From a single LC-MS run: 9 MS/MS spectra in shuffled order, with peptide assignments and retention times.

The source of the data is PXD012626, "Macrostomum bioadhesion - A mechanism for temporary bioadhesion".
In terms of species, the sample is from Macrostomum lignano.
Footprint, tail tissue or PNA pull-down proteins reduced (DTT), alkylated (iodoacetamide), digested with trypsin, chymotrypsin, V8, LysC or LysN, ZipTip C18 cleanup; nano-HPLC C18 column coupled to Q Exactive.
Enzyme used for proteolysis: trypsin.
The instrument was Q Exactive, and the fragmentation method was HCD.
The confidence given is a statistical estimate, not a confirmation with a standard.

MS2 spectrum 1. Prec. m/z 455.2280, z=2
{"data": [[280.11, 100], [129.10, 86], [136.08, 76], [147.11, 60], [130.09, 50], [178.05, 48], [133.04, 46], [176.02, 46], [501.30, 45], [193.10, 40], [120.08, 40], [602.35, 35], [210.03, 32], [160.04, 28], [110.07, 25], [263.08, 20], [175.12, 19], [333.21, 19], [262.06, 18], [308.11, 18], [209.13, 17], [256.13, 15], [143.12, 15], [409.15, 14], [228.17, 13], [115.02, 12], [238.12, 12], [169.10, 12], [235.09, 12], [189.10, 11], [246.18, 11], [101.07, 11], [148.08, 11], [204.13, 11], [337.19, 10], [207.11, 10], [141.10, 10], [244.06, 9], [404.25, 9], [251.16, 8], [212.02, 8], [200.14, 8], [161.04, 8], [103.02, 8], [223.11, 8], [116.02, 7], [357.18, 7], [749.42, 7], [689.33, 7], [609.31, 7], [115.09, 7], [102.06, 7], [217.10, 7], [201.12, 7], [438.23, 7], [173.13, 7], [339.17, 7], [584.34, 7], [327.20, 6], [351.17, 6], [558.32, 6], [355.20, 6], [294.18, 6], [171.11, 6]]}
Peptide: C(cam)FTPASVK
Match confidence: 0.99
Interpreted peaks:
y1 +K 147.11
y2 +V 246.18
y3 +S 333.21
y4 +A 404.25
y5 +P 501.30
y5^2 251.16
y6 +T 602.35
y7 +F 749.42
b2 +C(cam)F 308.11
b3 +T 409.15
y1-H2O 129.10
y1-NH3 130.09
y2-H2O 228.17
y6-H2O 584.34
a1 133.04
a2 280.11
internal-PAS-H2O 238.12
internal-PAS 256.13
internal-PASV 355.20
internal-TPAS 357.18
immonium F 120.08
RT (min): 24.6

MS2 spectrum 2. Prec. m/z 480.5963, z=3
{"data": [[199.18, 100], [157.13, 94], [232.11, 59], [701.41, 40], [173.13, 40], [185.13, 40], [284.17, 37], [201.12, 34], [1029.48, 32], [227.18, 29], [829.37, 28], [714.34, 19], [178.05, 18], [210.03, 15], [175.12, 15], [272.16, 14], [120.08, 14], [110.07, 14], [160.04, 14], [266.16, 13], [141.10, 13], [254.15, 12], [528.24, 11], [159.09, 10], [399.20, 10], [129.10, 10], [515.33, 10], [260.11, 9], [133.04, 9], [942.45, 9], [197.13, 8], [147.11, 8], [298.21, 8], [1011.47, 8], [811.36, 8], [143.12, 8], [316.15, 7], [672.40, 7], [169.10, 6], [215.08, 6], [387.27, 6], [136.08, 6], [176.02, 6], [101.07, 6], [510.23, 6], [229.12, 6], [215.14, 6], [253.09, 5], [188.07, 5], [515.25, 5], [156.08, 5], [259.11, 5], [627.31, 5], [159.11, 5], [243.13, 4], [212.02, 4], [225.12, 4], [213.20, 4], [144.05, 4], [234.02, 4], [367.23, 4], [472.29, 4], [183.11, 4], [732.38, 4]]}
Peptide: LIAISLDSVEDHK
Match confidence: 0.99
Interpreted peaks:
y1 +K 147.11
y2 +H 284.17
y3 +D 399.20
y4 +E 528.24
y5 +V 627.31
y6 +S 714.34
y7 +D 829.37
y8 +L 942.45
y9 +S 1029.48
y9^2 515.25
b2 +LI 227.18
b3 +A 298.21
y1-H2O 129.10
y2-H2O 266.16
y4-H2O 510.23
y7-H2O 811.36
y9-H2O 1011.47
a2 199.18
internal-AIS-H2O 254.15
internal-AIS 272.16
internal-SLD 316.15
immonium H 110.07
RT (min): 36.0

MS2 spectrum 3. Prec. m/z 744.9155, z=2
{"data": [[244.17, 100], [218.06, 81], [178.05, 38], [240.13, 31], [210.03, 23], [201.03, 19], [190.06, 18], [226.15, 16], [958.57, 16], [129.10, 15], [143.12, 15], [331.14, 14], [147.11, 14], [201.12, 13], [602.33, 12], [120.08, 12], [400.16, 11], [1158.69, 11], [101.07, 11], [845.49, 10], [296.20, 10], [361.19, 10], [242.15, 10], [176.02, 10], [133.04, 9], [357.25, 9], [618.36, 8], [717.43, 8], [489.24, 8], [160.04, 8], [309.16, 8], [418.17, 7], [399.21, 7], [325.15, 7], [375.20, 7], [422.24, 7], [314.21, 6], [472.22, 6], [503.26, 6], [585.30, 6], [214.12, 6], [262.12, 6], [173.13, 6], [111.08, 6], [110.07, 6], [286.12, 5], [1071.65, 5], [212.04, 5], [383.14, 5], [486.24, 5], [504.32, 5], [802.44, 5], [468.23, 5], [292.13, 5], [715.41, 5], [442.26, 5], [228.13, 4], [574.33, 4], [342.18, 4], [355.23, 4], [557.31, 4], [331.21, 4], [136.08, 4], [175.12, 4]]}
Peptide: GC(cam)LSLLQVNFIPK
Match confidence: 0.99
Interpreted peaks:
y1 +K 147.11
y2 +P 244.17
y3 +I 357.25
y4 +F 504.32
y5 +N 618.36
y6 +V 717.43
y7 +Q 845.49
y8 +L 958.57
y9 +L 1071.65
y10 +S 1158.69
b2 +GC(cam) 218.06
b3 +L 331.14
b4 +S 418.17
y1-H2O 129.10
y2-H2O 226.15
b4-H2O 400.16
a2 190.06
internal-LS-CO 173.13
internal-LS 201.12
internal-VN 214.12
internal-QV 228.13
internal-LQ 242.15
internal-NF 262.12
internal-LSL-H2O 296.20
internal-LSL 314.21
internal-QVN 342.18
internal-LLQ 355.23
internal-VNF 361.19
internal-NFI 375.20
internal-SLLQ 442.26
internal-QVNF 489.24
immonium Q 101.07
immonium F 120.08
immonium C(cam) 133.04
RT (min): 45.3

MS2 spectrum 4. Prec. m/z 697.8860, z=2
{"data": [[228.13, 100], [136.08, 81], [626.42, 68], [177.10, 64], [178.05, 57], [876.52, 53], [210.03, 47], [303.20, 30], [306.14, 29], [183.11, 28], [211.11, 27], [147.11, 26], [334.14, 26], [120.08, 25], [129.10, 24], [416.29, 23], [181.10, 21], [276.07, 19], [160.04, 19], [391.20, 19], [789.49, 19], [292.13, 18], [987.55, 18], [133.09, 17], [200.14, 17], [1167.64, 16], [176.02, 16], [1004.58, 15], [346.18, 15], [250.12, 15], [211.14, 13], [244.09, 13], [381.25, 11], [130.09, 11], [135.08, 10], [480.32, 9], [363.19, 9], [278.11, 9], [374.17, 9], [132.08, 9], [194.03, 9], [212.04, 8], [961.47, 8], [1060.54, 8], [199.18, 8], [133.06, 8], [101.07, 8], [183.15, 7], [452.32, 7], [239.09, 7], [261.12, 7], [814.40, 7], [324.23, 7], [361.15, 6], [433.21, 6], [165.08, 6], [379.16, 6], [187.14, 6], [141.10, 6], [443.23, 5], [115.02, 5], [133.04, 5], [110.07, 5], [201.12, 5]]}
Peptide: LNYQSYPLLGVK
Match confidence: 0.99
Interpreted peaks:
y1 +K 147.11
y3 +GV 303.20
y4 +L 416.29
y6 +PL 626.42
y7 +Y 789.49
y8 +S 876.52
y9 +Q 1004.58
y10 +Y 1167.64
b2 +LN 228.13
b3 +Y 391.20
y1-H2O 129.10
y1-NH3 130.09
y9-NH3 987.55
b2-NH3 211.11
b3-NH3 374.17
b8-H2O 961.47
a2 200.14
internal-PL-CO 183.15
internal-PL 211.14
internal-NY-CO 250.12
internal-YP 261.12
internal-NY 278.11
internal-YQ 292.13
internal-PLL 324.23
internal-YQS-H2O 361.15
internal-YQS 379.16
internal-PLLG 381.25
internal-PLLGV 480.32
immonium Q 101.07
immonium Y 136.08
RT (min): 38.5

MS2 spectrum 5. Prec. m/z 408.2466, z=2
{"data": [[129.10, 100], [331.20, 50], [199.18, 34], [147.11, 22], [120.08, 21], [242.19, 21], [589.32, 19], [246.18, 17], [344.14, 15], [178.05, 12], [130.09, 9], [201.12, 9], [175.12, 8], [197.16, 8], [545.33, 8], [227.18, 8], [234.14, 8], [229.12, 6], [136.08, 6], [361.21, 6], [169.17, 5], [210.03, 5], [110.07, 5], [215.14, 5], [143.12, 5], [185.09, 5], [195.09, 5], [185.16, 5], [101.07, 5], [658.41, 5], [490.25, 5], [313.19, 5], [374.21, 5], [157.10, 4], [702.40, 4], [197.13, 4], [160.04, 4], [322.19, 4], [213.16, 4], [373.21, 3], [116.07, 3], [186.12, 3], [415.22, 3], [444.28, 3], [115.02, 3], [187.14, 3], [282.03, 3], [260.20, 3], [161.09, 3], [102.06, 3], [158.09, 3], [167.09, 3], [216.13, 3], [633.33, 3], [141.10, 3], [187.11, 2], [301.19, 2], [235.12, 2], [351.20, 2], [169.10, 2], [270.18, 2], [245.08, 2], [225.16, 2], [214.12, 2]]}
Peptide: LIVEDVK
Match confidence: 0.95
Runners-up: LLVEDVK (0.05)
Interpreted peaks, assuming the first:
y1 +K 147.11
y2 +V 246.18
y3 +D 361.21
y4 +E 490.25
y5 +V 589.32
y6 +I 702.40
b2 +LI 227.18
y1-H2O 129.10
y1-NH3 130.09
a2 199.18
internal-VED 344.14
immonium E 102.06
RT (min): 27.0

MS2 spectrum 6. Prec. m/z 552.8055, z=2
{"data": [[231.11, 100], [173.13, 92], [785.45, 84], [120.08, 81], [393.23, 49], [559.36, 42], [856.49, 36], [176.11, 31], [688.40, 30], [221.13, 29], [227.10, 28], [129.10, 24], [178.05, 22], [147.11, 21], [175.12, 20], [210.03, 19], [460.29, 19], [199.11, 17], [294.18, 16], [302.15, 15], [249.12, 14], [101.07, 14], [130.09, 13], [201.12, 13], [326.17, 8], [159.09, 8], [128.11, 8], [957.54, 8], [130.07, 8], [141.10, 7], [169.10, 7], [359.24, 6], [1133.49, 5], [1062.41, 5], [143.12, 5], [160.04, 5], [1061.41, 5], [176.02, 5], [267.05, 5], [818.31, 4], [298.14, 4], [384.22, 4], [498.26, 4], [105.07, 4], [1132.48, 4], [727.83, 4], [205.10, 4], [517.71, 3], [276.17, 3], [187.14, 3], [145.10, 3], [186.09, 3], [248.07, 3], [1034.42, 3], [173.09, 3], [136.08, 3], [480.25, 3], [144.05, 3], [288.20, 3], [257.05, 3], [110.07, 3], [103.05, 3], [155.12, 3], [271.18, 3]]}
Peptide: FTAPEVTAIR
Match confidence: 0.99
Interpreted peaks:
y1 +R 175.12
y2 +I 288.20
y3 +A 359.24
y4 +T 460.29
y5 +V 559.36
y6 +E 688.40
y7 +P 785.45
y7^2 393.23
y8 +A 856.49
y9 +T 957.54
b2 +FT 249.12
y2-NH3 271.18
y7-H2O^2 384.22
b2-H2O 231.11
b3-H2O 302.15
a2 221.13
internal-AP-CO 141.10
internal-TA-CO 145.10
internal-AP 169.10
internal-TA 173.09
internal-VT-CO 173.13
internal-PE-CO 199.11
internal-VT 201.12
internal-PE 227.10
internal-APE 298.14
internal-PEV 326.17
internal-PEVTA 498.26
immonium F 120.08
RT (min): 32.8

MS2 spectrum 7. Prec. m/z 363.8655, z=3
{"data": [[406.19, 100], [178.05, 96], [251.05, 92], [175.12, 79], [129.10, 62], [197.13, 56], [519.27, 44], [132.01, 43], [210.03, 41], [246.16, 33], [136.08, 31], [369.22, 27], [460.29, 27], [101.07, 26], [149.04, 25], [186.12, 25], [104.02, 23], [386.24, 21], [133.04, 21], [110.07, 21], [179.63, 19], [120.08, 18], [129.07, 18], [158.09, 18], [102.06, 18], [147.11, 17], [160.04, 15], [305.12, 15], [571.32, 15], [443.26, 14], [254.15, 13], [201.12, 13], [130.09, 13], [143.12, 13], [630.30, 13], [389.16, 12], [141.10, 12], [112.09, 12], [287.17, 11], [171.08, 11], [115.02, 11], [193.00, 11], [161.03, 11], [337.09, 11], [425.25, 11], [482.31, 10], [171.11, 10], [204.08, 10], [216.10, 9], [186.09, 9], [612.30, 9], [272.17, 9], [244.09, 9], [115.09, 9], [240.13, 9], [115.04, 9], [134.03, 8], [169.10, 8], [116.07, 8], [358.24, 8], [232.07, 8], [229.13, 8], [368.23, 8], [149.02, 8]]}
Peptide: KGTVGQIC(cam)AR
Match confidence: 0.99
Interpreted peaks:
y1 +R 175.12
y2 +A 246.16
y3 +C(cam) 406.19
y4 +I 519.27
b2 +KG 186.12
b3 +T 287.17
b4 +V 386.24
b5 +G 443.26
b6 +Q 571.32
y1-NH3 158.09
y2-NH3 229.13
y3-NH3 389.16
y5-NH3 630.30
b2-NH3 169.10
b4-H2O 368.23
b5-H2O 425.25
a4 358.24
immonium Q 101.07
immonium R-NH3 112.09
immonium C(cam) 133.04
RT (min): 17.9

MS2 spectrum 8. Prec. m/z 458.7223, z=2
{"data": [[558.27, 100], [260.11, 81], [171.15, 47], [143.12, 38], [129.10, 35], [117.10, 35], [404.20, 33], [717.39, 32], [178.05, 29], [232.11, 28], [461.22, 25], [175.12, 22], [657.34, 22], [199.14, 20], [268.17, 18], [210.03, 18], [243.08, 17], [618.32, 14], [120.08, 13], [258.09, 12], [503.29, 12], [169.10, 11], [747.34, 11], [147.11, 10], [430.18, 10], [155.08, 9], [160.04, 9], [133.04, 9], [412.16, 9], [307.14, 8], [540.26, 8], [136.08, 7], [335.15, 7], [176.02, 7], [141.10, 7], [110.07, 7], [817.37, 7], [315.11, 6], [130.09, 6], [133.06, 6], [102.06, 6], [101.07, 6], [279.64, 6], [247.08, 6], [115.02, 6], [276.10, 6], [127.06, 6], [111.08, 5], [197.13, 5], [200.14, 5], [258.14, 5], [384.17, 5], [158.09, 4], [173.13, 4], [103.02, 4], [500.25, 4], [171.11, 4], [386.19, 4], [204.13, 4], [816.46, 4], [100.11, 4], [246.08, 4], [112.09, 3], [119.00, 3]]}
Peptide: VC(cam)VPGPC(cam)K
Match confidence: 0.99
Interpreted peaks:
y1 +K 147.11
y2 +C(cam) 307.14
y3 +P 404.20
y4 +G 461.22
y5 +P 558.27
y5^2 279.64
y6 +V 657.34
y7 +C(cam) 817.37
b2 +VC(cam) 260.11
y1-H2O 129.10
y1-NH3 130.09
y3-H2O 386.19
a2 232.11
internal-GPC(cam) 315.11
internal-PGPC(cam) 412.16
immonium C(cam) 133.04
Likely interfering peptide: VVVDQVTR/2 at m/z 458.27, with y1 175.12, b2 199.14, y4 503.29, y5 618.32, y6 717.39, y7 816.46
RT (min): 22.5

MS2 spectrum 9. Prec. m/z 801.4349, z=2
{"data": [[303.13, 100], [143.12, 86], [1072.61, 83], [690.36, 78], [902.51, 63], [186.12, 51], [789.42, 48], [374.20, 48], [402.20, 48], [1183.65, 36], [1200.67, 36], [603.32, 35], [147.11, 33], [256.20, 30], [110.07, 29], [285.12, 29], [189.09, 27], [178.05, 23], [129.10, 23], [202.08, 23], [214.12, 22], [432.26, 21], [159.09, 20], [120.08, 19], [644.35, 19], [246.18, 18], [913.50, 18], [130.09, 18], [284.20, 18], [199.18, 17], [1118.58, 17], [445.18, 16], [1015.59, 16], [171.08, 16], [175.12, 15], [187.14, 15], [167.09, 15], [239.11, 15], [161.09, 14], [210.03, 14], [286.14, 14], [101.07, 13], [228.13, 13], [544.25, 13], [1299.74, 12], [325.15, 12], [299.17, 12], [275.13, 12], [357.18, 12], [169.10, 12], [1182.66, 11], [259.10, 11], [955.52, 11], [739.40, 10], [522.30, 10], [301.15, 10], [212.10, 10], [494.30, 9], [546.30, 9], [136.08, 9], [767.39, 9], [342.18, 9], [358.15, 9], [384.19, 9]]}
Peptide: TSNVQGLLVSGNWVK
Match confidence: 0.99
Interpreted peaks:
y1 +K 147.11
y2 +V 246.18
y3 +W 432.26
y4 +N 546.30
y5 +G 603.32
y6 +S 690.36
y7 +V 789.42
y8 +L 902.51
y9 +L 1015.59
y10 +G 1072.61
y11 +Q 1200.67
y12 +V 1299.74
b2 +TS 189.09
b3 +N 303.13
b4 +V 402.20
y1-H2O 129.10
y1-NH3 130.09
y11-H2O 1182.66
y11-NH3 1183.65
b2-H2O 171.08
b3-H2O 285.12
b4-H2O 384.19
a2 161.09
a3 275.13
a4 374.20
internal-NV-CO 186.12
internal-SN 202.08
internal-NV 214.12
internal-VQ 228.13
internal-SGN 259.10
internal-GLL 284.20
internal-QGL 299.17
internal-SNV 301.15
internal-NVQ 342.18
internal-GNW 358.15
internal-SGNW 445.18
immonium Q 101.07
immonium W 159.09
RT (min): 40.0